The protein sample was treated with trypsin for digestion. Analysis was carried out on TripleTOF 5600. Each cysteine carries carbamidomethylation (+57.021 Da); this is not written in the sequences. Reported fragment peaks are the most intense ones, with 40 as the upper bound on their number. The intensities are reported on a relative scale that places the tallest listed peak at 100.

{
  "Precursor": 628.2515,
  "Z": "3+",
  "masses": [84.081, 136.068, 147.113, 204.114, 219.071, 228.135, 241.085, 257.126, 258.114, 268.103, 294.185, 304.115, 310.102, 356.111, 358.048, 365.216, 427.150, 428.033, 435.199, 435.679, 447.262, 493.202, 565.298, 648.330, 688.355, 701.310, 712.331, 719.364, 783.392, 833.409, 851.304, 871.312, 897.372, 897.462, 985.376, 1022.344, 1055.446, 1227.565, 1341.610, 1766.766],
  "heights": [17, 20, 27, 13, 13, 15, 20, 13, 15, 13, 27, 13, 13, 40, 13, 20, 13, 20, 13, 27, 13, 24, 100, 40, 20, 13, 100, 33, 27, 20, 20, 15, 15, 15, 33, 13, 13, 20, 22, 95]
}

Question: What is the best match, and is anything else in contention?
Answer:
- QEDANFS[+79.9663]NNAM[+15.9949]AEAFK - 99%

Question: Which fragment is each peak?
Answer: y1 (147.113), y2 (294.185), y3 (365.216), y5 (565.298), y6 (712.331), b2 (258.114), y11-H3PO4 (1227.565), y12-H3PO4 (1341.610), b2-NH3 (241.085), b3-NH3 (356.111), b4-NH3 (427.150), immonium K-NH3 (84.081)

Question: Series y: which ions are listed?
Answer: y1, y2, y3, y5 and y6.

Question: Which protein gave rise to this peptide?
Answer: Small ribosomal subunit protein bS1 (rpsA, P0AG69), residues 537 to 552.